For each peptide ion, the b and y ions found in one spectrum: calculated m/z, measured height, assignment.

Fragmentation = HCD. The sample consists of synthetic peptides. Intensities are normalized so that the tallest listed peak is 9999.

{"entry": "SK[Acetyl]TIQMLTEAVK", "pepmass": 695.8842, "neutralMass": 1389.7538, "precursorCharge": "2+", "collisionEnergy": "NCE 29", "moz": [147.113,246.181,258.145,317.218,359.193,446.261,472.277,547.309,600.335,652.368,660.393,731.376,791.433,919.492,1032.576,1133.623], "ab": [1100,600,7299,800,4899,800,100,1700,300,400,1800,300,3300,5400,4399,9999], "assignment": ["y_1","y_2","b_2","y_3","b_3","y_4","b_4","y_5","b_5","y_11++","y_6","b_6","y_7","y_8","y_9","y_10"]}

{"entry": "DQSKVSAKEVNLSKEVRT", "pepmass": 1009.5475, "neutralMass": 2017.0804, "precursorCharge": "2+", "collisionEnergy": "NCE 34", "moz": [244.093,276.167,331.125,375.235,459.220,504.278,558.288,632.373,645.320,716.357,719.405,730.907,780.441,832.489,844.489,888.005,946.532,950.018,952.034,973.495,1045.600,1174.643,1302.738,1373.775,1460.807,1559.875], "ab": [8124,1250,5000,5624,2500,1875,9999,1250,2500,1875,3125,1250,1250,1875,5000,6249,4375,1875,5624,1250,4375,6874,5000,3125,8749,3125], "assignment": ["b_2","y_2","b_3","y_3","b_4","y_4","b_5","y_5","b_6","b_7","y_6","y_13++","y_14++","y_7","y_15++","y_16++","y_8","b_17++","y_17++","b_9","y_9","y_10","y_11","y_12","y_13","y_14"]}

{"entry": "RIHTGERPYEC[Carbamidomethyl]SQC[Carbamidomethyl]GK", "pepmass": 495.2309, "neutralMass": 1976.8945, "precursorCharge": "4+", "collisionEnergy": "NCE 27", "moz": [204.129,254.653,270.192,364.165,407.251,413.879,467.223,492.223,524.557,579.255,620.315,707.298,735.809,739.286,743.846,786.333,807.876], "ab": [3750,2500,1250,2500,7499,2500,2500,1250,2500,3750,5000,2500,9999,2500,1250,7499,1250], "assignment": ["b_3++","b_4++","b_2","y_3","b_3","b_10+++","b_11+++","y_4","y_13+++","y_5","b_10++","y_11++","y_12++","y_6","b_12++","y_13++","b_13++"]}

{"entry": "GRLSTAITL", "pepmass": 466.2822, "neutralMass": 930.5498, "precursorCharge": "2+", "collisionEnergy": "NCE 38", "moz": [132.102,214.130,233.150,327.214,400.735,414.246,515.294,586.331,699.415,800.462], "ab": [3200,500,5000,200,300,300,1500,9999,3000,400], "assignment": ["y_1","b_2","y_2","b_3","b_8++","b_4","b_5","b_6","b_7","b_8"]}